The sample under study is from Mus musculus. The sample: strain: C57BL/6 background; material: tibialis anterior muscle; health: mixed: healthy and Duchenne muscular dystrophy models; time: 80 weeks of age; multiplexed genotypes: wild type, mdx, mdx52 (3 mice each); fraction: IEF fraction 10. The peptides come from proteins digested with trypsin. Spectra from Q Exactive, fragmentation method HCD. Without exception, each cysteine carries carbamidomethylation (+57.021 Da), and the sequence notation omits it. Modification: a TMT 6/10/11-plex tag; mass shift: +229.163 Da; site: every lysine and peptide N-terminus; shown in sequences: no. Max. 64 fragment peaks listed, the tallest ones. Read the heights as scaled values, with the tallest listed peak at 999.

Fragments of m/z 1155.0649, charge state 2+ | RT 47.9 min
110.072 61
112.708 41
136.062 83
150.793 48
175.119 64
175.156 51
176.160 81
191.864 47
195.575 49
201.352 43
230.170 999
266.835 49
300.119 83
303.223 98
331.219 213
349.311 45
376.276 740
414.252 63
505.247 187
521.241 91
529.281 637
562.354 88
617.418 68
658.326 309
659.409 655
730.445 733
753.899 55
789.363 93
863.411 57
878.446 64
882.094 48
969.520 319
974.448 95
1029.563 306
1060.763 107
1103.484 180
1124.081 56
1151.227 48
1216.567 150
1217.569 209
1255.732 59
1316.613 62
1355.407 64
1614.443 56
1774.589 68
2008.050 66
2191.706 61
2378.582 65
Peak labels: 376.276 is y(1) +K | 562.354 is y(2) +W | 659.409 is y(3) +P | 730.445 is y(4) +A | 1029.563 is y(7) +PSD | 331.219 is b(1) +T | 789.363 is b(5)-CH4SO | 974.448 is b(7)-CH4SO | 1103.484 is b(8)-CH4SO | 1216.567 is b(9)-CH4SO | 303.223 is a(1) | 300.119 is PSD internal | 230.170 is intact tag | 1217.569 is b(9)-CH4SO isotope
Best hit: TMDEM[Oxidation]GQEIPSDAPWK 0.65 / TM[Oxidation]DEMGQEIPSDAPWK 0.25
From protein: Amine oxidase [flavin-containing] B (Maob, Q8BW75)